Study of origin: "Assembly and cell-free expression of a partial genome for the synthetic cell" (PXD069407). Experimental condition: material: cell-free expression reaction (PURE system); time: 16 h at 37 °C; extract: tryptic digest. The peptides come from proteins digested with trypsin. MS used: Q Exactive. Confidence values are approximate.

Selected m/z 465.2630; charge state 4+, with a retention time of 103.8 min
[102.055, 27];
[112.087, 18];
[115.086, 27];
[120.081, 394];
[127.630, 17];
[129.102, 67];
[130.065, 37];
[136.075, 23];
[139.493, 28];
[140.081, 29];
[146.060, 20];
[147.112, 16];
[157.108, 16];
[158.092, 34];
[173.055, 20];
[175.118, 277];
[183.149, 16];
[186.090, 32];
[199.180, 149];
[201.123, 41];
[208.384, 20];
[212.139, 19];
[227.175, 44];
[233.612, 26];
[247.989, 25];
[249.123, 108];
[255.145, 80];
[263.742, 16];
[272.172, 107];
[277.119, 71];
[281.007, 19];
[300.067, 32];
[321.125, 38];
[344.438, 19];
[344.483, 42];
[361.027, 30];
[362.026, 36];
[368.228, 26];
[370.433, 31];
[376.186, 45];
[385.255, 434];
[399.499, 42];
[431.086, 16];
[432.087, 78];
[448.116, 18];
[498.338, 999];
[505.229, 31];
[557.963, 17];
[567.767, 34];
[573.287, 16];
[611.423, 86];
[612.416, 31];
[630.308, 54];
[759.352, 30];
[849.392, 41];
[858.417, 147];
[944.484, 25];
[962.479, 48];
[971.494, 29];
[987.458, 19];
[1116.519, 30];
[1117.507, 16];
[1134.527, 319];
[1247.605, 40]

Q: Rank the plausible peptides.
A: FEVEKDTIGDIIILPR
Conf.: confident

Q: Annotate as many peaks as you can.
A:
498.338 → y(4)
385.255 → y(3)
120.081 → imm(F)
1134.527 → b(10)
175.118 → y(1)
199.180 → int. II-28
249.123 → a(2)
272.172 → y(2)
611.423 → y(5)
255.145 → y(2)-17
277.119 → b(2)
962.479 → b(8)
376.186 → b(3)
227.175 → int. II
849.392 → b(7)
1247.605 → b(11)
567.767 → b(10)^2
158.092 → y(1)-17
505.229 → b(4)
1116.519 → b(10)-18
102.055 → imm(E)
368.228 → y(3)-17
173.055 → int. GD
112.087 → imm(R-17)
1117.507 → b(10)-17
157.108 → y(1)-18

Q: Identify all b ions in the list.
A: b2, b3, b4, b7, b8, b10 and b11.

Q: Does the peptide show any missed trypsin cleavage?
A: Yes; the enzyme missed 1, after K5.

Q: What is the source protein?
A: Glycerol-3-phosphate acyltransferase (plsB, P58130, Escherichia coli), residues 585 to 600.